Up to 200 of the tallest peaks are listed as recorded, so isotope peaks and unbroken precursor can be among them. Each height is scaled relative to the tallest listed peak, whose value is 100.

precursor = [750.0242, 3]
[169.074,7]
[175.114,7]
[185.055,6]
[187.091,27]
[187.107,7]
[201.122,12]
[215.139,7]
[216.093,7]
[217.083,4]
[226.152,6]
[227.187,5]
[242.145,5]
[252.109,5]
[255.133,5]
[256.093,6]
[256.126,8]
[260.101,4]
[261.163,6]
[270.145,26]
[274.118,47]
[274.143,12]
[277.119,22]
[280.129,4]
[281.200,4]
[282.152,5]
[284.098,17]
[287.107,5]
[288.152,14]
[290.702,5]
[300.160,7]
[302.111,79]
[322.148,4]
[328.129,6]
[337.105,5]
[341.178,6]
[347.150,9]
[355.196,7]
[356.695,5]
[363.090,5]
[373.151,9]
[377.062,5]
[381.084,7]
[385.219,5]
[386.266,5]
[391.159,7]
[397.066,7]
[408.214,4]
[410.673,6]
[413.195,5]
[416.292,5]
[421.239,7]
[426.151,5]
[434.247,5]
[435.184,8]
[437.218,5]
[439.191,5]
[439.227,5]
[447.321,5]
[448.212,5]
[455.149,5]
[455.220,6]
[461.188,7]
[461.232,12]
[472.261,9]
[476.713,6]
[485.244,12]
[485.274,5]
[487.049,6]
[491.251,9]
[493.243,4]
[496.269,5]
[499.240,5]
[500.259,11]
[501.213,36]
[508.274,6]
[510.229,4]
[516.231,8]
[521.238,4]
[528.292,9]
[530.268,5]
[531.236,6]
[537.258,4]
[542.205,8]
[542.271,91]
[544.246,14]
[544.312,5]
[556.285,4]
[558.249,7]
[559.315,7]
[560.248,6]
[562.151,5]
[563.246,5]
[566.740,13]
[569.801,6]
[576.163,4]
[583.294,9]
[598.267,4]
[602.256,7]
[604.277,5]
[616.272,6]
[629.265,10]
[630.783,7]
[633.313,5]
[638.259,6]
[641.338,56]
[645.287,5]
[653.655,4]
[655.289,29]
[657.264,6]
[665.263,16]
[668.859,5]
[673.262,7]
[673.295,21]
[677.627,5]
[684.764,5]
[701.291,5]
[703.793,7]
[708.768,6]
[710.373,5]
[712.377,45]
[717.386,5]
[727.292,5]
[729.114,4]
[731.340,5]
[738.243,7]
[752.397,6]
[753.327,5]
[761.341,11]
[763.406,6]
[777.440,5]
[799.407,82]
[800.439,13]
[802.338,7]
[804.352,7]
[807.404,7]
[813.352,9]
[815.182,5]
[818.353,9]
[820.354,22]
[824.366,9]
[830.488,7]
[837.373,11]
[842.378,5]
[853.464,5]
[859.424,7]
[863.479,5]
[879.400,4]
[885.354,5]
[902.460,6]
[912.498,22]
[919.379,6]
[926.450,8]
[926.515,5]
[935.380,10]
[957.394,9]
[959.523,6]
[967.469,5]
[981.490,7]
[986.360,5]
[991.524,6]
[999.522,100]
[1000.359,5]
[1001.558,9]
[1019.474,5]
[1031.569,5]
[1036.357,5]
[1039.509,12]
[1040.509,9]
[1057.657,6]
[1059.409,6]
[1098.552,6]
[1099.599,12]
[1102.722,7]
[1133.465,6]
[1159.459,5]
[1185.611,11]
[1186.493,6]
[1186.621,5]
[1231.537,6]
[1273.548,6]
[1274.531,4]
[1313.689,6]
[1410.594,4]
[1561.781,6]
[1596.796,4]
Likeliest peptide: DWAQTAFDQSVSLSAVGYFR
Match probability: 99%
Could also be: none
Intensity explained: 45%
Cleavages seen: 15 of 19
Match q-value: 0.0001
Protein: Aldehyde oxidase 1 (Aox1, Q9Z0U5)
Protein positions: 1119-1138
Precursor neutral mass: 2247.051 Da
Order not fixed by the main ion series: D1-W2, S10-V11, Y18-R20
Ions assigned: 187.107 is internal-SV | 201.122 is internal-SL | 270.145 is internal-SLS-H2O | 274.118 is a2 | 284.098 is b2-H2O | 288.152 is internal-SLS | 302.111 is b2 | 356.695 is y6++ | 373.151 is b3 | 391.159 is internal-FDQ | 435.184 is internal-TAFD | 485.244 is y3 | 491.251 is y9-H2O++ | 500.259 is y9++ | 501.213 is b4 | 542.271 is y4 | 602.256 is b5 | 641.338 is y5 | 655.289 is b6-H2O | 673.295 is b6 | 712.377 is y6 | 799.407 is y7 | 802.338 is b7-H2O | 820.354 is b7 | 912.498 is y8 | 935.380 is b8 | 999.522 is y9 | 1133.465 is b10-NH3 | 1185.611 is y11 | 1186.621 is y11 isotope | 1231.537 is b11-H2O | 1313.689 is y12

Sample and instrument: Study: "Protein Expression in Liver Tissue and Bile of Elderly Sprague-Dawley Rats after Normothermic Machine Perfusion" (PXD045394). Sample from Rattus norvegicus. The study asks how donor age affects liver graft quality during normothermic ex vivo machine perfusion. Livers from 3- and 12-month-old rats were either perfused for 6 hours at 37 °C or kept in static cold storage as reference (6 per group). Liver tissue and bile after perfusion were analysed by label-free proteomics. Experimental condition: strain: Sprague-Dawley; material: liver tissue. Protein cleavage by trypsin. MS used: impact II.